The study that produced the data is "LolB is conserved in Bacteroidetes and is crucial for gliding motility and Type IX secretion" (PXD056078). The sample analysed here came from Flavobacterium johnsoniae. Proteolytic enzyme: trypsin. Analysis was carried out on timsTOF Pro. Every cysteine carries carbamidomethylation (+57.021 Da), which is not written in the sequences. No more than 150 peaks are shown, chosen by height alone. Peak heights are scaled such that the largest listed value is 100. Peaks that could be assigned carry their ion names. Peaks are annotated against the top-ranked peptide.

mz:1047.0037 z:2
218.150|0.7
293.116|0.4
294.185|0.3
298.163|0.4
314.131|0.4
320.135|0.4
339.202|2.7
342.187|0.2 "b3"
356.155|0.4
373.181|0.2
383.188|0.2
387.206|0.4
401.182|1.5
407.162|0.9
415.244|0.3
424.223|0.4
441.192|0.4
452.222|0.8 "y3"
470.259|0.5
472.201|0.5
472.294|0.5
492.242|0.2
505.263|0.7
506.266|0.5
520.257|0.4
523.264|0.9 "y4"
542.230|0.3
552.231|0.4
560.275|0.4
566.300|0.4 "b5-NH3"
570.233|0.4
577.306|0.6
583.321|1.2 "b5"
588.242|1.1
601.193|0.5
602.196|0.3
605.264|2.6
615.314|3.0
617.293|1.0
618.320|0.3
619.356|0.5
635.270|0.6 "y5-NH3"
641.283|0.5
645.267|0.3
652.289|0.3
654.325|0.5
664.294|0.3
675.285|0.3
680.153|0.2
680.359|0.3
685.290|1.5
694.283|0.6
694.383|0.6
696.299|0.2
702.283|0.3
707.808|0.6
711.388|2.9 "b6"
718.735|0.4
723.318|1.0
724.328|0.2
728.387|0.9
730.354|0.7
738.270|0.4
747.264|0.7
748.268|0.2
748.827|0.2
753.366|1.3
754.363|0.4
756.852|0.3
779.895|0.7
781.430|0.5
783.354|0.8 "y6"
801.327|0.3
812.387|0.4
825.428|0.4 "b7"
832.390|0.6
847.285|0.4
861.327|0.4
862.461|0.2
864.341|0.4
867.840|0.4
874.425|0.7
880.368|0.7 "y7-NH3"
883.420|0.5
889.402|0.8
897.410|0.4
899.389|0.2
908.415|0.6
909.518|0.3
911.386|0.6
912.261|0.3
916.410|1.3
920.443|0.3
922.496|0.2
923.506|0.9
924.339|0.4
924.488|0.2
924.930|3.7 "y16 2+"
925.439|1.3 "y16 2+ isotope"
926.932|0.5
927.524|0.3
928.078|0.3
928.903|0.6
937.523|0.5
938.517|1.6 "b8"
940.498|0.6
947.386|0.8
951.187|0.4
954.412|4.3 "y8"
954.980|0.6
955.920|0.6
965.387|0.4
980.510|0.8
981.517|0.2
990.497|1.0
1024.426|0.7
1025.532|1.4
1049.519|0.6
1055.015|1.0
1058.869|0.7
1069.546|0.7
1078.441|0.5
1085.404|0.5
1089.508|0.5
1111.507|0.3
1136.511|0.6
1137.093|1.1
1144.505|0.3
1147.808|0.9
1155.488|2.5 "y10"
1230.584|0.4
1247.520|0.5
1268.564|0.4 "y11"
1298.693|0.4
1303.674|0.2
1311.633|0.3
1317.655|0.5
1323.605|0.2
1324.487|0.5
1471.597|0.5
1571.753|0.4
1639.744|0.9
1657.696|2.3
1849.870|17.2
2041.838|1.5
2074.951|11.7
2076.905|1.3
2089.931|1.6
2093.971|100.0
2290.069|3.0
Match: MLPIQQNLSNGNMEANYR
Probability correct: 90%
Chemical formula: C87H141N27O29S2
Calculated monoisotopic mass: 2091.9830 Da
Error: +4.7 ppm
Cleavages seen: 10 of 17
Source protein: Transporter (SAMN05444388_102590, A0A1M5JLB0)
Species: Flavobacterium johnsoniae
Peptide ends: one end was not made by the enzyme
Stretches of unproven order: M1-L2, I4-Q5, S9-N10, G11-N12, M13-E14, N16-R18